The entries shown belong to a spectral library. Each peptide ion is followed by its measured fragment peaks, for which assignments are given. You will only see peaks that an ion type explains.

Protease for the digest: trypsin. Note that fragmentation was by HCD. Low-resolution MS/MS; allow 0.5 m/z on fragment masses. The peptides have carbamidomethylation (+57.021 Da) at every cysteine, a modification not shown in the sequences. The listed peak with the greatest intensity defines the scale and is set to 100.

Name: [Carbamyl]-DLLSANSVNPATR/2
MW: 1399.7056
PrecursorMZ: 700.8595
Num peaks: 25
159.0 10 b1
175.1 19 y1
244.0 8 a2
254.0 5 b2-H2O
259.1 5 y2-NH3
272.1 100 b2
276.1 5 y2
357.1 6 a3
385.1 23 b3
427.1 19 y4-NH3
444.1 29 y4 or a4
454.2 16 b4-H2O
526.2 7 b5-NH3
541.2 10 y5-NH3
558.2 30 y5
559.1 12 y5 iso1
657.3 18 y6 or b6
744.3 18 b7 or y7
841.4 11 y8-NH3
842.3 5 y8-NH3 iso1
858.4 37 y8
912.3 10 y9-NH3
929.5 20 y9
999.5 21 y10-NH3
1016.5 55 y10
Est. probability: 0.85

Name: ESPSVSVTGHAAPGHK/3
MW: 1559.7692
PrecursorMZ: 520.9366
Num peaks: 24
129.1 16 y1-H2O
147.1 21 y1
189.0 22 a2
199.1 18 b2-H2O
217.0 12 b2
266.1 22 y2-H2O
284.1 19 y2
359.1 25 y7++
383.2 14 b4-H2O
387.6 16 y8++ or y12+++
420.2 14 y4-H2O
438.3 100 y4 or y9++
531.2 33 y11++
553.2 13 b12-H2O++
580.3 28 y6
580.7 14 y12++
624.2 26 y13++
717.3 11 y7
774.3 24 y8
857.5 14 y9-H2O
875.4 47 y9
876.4 17 y9 iso1
974.5 11 y10
1061.5 17 y11
Est. probability: 0.90